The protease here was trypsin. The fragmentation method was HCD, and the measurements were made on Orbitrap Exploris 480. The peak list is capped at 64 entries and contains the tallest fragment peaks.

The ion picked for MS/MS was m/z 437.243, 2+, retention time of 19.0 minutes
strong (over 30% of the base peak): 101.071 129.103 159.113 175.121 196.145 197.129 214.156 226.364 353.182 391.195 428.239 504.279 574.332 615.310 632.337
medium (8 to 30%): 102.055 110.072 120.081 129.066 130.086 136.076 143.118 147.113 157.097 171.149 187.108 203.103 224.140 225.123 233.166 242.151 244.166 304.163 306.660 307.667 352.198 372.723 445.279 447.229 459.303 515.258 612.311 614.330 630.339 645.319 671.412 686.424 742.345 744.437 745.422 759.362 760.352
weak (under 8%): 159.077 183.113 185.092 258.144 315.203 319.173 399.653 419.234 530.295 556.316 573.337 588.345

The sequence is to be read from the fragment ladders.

The neutral mass calculated from the precursor m/z 437.243 and charge 2+ is 872.471 Da.

Take water plus a proton (19.018) as the start and read the y series from the C-terminus:
y1 175.121: +156.103 = R
y2 304.163: +129.042 = E
y3 391.195: +87.032 = S
y4 504.279: +113.084 = L/I
y5 632.337: +128.058 = Q
y6 745.422: +113.085 = L/I
How far from the last y ion to MH+? 128.06 = Q

Calculated mass 872.472 Da; matched peptide QLQISER. The masses do not tell L from I, so that choice is not read from the ladders.

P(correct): 99%
Matched peaks: y1 +R (175.121), y2 +E (304.163), y3 +S (391.195), y4 +I (504.279), y5 +Q (632.337), y6 +L (745.422), b2 +QL (242.151), y5-18 (614.330), y5-17 (615.310), y5-18^2+ (307.667), b2-18 (224.140), b2-17 (225.123), b3-18 (352.198), b3-17 (353.182), a1 (101.071), a2 (214.156), prec-18^2+ (428.239), immonium E (102.055)